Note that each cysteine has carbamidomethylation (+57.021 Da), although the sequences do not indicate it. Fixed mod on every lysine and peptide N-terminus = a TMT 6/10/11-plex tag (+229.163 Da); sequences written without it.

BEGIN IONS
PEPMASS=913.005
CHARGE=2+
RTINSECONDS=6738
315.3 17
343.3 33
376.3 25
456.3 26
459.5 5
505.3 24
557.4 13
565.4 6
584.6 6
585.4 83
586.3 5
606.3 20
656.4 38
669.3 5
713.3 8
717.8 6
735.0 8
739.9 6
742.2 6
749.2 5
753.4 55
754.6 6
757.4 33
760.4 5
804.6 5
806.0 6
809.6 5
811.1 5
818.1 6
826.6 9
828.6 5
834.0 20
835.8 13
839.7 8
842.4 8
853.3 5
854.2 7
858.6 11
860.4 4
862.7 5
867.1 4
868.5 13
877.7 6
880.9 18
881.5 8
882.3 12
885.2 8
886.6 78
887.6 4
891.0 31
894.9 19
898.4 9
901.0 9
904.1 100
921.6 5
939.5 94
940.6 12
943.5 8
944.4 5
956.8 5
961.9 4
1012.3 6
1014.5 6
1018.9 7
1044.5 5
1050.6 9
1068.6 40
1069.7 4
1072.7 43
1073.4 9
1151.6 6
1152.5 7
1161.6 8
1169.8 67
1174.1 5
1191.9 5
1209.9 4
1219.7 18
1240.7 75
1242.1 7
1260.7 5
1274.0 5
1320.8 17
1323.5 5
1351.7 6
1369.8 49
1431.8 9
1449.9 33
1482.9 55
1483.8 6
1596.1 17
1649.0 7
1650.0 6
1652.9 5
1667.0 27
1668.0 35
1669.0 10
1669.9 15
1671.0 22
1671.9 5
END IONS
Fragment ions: 376.3 y1, 505.3 y2, 606.3 y3, 753.4 y4, 882.3 y5, 939.5 y6, 1068.6 y7, 1169.8 y8, 1240.7 y9, 1369.8 y10, 1482.9 y11, 343.3 b1, 456.3 b2, 585.4 b3, 656.4 b4, 757.4 b5, 886.6 b6, 943.5 b7, 1072.7 b8, 1219.7 b9, 1320.8 b10, 1449.9 b11, 921.6 y6-18, 1050.6 y7-18, 1151.6 y8-18, 1351.7 y10-18, 868.5 b6-18, 1431.8 b11-18, 315.3 a1, 557.4 a3, 858.6 a6, 904.1 precursor-18^2+, 586.3 b3 13C, 754.6 y4 13C, 887.6 b6 13C, 940.6 y6 13C, 944.4 b7 13C, 1069.7 y7 13C, 1483.8 y11 13C
Best hit: LLEATEGEFTEK (prob. 99%)
Modifications: only the fixed ones
Elemental formula: C76[13C]8H135N15[15N]2O27
Calculated mass: 1823.9922 Da
Explained intensity: 69%
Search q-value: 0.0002
Measured neutral mass: 1823.995 Da
Residues whose order the peaks leave open: none

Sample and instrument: The biological source of the sample is Paratrimastix pyriformis. Digestion enzyme: trypsin. Instrument and fragmentation method: Orbitrap Fusion, CID. The fragment scans are low resolution (about ±0.5 m/z).